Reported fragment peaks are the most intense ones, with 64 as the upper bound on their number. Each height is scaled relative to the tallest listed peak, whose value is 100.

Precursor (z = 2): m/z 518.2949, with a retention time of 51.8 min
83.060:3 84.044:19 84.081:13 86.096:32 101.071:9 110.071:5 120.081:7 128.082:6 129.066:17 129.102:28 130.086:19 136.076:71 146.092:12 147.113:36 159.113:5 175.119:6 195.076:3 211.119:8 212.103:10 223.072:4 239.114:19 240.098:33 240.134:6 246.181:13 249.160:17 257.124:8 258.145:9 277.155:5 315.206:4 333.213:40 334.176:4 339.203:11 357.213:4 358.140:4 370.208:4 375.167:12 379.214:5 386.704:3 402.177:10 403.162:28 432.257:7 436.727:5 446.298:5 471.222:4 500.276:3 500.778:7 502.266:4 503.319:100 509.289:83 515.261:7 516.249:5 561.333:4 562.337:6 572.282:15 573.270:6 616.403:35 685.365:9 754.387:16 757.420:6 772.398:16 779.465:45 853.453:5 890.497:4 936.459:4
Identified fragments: y1 (147.113), y2 (246.181), y3 (333.213), y4 (446.298), y5 (503.319), y6 (616.403), y7 (779.465), b2 (257.124), y1-H2O (129.102), y1-NH3 (130.086), y3-H2O (315.206), y8-NH3 (890.497), b2-H2O (239.114), b2-NH3 (240.098), b3-H2O (402.177), b3-NH3 (403.162), b4-H2O (515.261), b4-NH3 (516.249), b5-H2O (572.282), b5-NH3 (573.270), b6-H2O (685.365), b7-H2O (772.398), a1 (101.071), p-H2O++ (509.289), internal-GIS-H2O (240.134), internal-YI-CO (249.160), internal-GIS (258.145), internal-YI (277.155), internal-YIG (334.176), internal-GISV (357.213), immonium Q-NH3 (84.044), immonium K-NH3 (84.081), immonium L/I (86.096), immonium Y (136.076)
Candidate: QQYIGISVK
ID confidence: 0.99
Error: -0.8 ppm | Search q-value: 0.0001 | Measured neutral mass: 1034.575 Da

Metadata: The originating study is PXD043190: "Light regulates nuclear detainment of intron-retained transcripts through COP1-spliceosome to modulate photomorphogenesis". Sample from Arabidopsis thaliana. Sample details: genotype: DCS3 overexpression (HA tag); treatment: immunoprecipitation bait DCS3 (HA tag). Protease: trypsin. Fragmentation was carried out by HCD, with Orbitrap Fusion as the instrument.